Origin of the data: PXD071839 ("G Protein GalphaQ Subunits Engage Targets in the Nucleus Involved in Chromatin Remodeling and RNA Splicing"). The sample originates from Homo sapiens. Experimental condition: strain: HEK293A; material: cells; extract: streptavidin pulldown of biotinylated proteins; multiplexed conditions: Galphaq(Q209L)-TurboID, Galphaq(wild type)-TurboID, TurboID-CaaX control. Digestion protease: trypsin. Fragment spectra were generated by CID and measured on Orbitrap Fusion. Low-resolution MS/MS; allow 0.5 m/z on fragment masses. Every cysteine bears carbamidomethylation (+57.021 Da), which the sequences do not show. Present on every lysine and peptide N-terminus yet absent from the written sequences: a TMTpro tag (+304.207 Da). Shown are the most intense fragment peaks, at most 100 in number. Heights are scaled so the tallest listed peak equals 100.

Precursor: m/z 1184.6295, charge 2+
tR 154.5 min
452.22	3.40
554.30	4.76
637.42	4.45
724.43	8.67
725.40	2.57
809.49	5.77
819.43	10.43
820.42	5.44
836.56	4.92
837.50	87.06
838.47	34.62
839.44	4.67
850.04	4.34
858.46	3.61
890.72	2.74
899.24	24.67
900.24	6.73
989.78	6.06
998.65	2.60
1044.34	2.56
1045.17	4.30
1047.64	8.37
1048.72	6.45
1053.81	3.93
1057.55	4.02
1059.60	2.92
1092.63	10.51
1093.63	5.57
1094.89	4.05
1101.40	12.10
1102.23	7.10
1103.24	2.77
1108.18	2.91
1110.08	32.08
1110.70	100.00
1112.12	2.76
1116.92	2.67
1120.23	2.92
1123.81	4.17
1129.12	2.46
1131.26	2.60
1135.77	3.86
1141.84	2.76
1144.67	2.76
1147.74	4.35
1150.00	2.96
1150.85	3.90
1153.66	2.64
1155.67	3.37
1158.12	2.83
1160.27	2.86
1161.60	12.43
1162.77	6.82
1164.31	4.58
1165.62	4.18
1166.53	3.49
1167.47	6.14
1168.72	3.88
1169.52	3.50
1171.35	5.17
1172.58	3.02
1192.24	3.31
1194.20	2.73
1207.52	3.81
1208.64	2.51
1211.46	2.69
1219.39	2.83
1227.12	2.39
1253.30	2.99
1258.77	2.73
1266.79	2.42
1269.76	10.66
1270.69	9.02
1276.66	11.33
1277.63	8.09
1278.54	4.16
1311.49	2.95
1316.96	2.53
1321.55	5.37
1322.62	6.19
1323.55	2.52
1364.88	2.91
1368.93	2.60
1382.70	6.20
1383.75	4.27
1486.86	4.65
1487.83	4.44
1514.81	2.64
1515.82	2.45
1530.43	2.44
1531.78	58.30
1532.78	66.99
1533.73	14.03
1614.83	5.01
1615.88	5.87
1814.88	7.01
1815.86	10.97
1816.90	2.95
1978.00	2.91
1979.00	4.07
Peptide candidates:
* FANSLPINDPLQTVYQLM [99%]
Modifications: only the fixed ones; Formula: C102[13C]7H171N23[15N]2O31S; Intensity explained: 48%; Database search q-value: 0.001; Source protein: Protein transport protein Sec16A (SEC16A, O15027); Organism: Homo sapiens; Observed mass: 2367.244 Da
Peak assignments:
554.30	y4
1092.63	y9
1207.52	y10
1531.78	y13
452.22	b1
637.42	b3
724.43	b4
837.50	b5
1047.64	b7
1161.60	b8
1276.66	b9
1486.86	b11
1614.83	b12
1978.00	b15
1514.81	y13-NH3
819.43	b5-H2O
1144.67	b8-NH3
1258.77	b9-H2O
809.49	a5
725.40	b4 M+1
838.47	b5 M+1
1048.72	b7 M+1
1093.63	y9 M+1
1162.77	b8 M+1
1208.64	y10 M+1
1277.63	b9 M+1
1487.83	b11 M+1
1515.82	y13-NH3 M+1
1532.78	y13 M+1
1615.88	b12 M+1
1979.00	b15 M+1